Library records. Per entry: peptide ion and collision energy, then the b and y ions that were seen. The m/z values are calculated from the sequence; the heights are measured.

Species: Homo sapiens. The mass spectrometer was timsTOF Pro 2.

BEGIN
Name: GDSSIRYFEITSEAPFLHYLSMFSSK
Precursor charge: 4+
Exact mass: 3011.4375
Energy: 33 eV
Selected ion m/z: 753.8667
# peak_mz,Relative intensity,label
260.088,427,b3
300.147,269,y5++
321.177,177,y3
347.120,172,b4
460.204,187,b5
463.722,290,b8++
468.245,139,y4
528.243,561,b9++
550.266,174,y9++
584.785,252,b10++
599.286,183,y5
606.808,204,y10++
616.305,397,b6
635.309,233,b11++
680.342,225,y11++
686.318,445,y6
728.868,1000,y12++
743.346,351,b13++
764.387,876,y13++
778.865,271,b14++
779.368,189,b7
799.402,170,y7
828.908,649,y14++
872.424,754,y15++
922.948,475,y16++
926.437,334,b8
962.465,181,y8
979.490,427,y17++
1044.011,156,y18++
1055.479,550,b9
1099.524,97,y9
1168.563,212,b10
1212.608,122,y10
1269.611,265,b11
1356.643,116,b12
1485.686,156,b13
1656.809,101,y14
END

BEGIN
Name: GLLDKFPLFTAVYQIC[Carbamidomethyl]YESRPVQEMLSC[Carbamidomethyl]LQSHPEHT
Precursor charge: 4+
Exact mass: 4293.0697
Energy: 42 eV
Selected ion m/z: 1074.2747
# peak_mz,Relative intensity,label
399.224,382,b4
483.220,764,y4
527.319,271,b5
620.279,660,y5
651.876,604,b12++
674.387,431,b6
707.311,264,y6
784.845,438,y13++
797.437,569,b14++
848.875,812,y14++
884.524,611,b8
948.453,410,y8
1133.023,326,y19++
1302.746,465,b12
1308.600,583,y11
1415.141,438,y23++
1496.673,1000,y24++
END

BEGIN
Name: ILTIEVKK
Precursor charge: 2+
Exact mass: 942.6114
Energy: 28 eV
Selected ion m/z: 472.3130
# peak_mz,Relative intensity,label
275.208,128,y2
374.276,189,y3
503.319,245,y4
616.403,245,y5
717.451,1000,y6
797.513,234,b7
830.535,303,y7
END

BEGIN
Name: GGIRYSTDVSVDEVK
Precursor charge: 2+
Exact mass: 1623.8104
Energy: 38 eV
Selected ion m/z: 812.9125
# peak_mz,Relative intensity,label
228.134,76,b3
375.224,695,y3
676.351,805,y6
775.420,1000,y7
850.405,754,b8
949.474,542,b9
1036.506,754,b10
1241.590,441,y11
1250.601,627,b12
1379.644,381,b13
END

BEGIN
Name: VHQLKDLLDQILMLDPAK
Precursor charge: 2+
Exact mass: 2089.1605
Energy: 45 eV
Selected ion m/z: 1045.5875
# peak_mz,Relative intensity,label
315.203,1000,y3
430.230,913,y4
543.314,583,y5
674.354,796,y6
834.483,534,b7
947.567,699,b8
1028.581,408,y9
1143.608,612,y10
1190.653,650,b10
1484.803,223,y13
END

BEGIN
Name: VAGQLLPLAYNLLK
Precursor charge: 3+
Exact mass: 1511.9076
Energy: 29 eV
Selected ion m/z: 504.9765
# peak_mz,Relative intensity,label
356.193,549,b4
466.284,759,y8++
469.277,833,b5
487.324,284,y4
582.361,667,b6
650.387,494,y5
721.424,556,y6
792.498,512,b8
834.508,642,y7
931.561,1000,y8
1044.645,451,y9
1157.729,376,y10
END